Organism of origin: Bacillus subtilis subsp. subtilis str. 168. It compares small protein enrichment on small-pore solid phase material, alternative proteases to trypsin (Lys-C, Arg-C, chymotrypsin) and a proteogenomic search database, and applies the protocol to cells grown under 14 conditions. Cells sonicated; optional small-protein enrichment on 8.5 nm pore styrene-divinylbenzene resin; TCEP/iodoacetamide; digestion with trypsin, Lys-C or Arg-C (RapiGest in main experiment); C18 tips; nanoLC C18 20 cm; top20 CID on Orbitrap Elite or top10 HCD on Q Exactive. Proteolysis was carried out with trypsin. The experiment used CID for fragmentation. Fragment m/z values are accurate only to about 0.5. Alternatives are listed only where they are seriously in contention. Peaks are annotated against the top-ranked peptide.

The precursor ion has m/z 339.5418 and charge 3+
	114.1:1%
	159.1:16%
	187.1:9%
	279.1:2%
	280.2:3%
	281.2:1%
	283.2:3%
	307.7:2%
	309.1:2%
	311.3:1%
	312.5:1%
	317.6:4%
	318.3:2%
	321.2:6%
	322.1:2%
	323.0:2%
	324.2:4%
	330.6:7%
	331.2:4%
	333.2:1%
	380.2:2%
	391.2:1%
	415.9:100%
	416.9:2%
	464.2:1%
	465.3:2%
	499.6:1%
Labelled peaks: 380.2: y6^2, 415.9: y7^2 +A, 187.1: b2 +SV, 159.1: a2
Peptide candidates:
1. SVAIEITRK 90%
Modifications: none
Molecular formula: C44H81N13O14
Mass error: +1.0 ppm
Share of listed intensity explained: 70%
Backbone bonds with an ion: 2 of 8
Order taken from the database: S1-V2, I4-K9